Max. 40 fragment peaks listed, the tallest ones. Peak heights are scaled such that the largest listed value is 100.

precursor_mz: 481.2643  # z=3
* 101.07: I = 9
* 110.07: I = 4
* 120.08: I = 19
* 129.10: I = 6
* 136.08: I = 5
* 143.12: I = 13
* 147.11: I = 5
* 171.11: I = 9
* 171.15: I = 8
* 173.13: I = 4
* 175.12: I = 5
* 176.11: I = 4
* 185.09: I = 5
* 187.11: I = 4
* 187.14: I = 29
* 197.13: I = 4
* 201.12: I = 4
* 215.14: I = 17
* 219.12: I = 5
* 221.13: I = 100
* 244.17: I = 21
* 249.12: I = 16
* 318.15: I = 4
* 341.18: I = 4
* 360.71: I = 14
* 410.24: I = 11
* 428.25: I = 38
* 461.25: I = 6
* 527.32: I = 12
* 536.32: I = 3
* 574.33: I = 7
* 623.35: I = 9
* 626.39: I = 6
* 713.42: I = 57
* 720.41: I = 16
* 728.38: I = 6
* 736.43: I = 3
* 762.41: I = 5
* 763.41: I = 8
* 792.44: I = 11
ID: TIEGITVTVHM(ox)PK
Confidence: 0.90
Close rivals: n/a
Modifications: oxidation on M11
Formula: C63H108N16O20S
Matched intensity: 18%
Protein: AP-3 complex subunit mu-1 (AP3M1, Q9Y2T2)
Organism: Homo sapiens
Matched peaks: 110.07 -> imm. H | 129.10 -> y1-H2O+ | 147.11 -> y1+ | 187.14 -> a2+ | 197.13 -> b2-H2O+ | 215.14 -> b2+ | 244.17 -> y2+ | 728.38 -> y6+

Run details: The analysed material came from Homo sapiens. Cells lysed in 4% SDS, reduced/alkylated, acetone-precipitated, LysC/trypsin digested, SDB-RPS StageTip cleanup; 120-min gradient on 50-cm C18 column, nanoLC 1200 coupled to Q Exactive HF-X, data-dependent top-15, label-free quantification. Recorded for this sample: strain: U-2 OS; material: cells. Protease for the digest: trypsin. MS/MS fragmentation: HCD.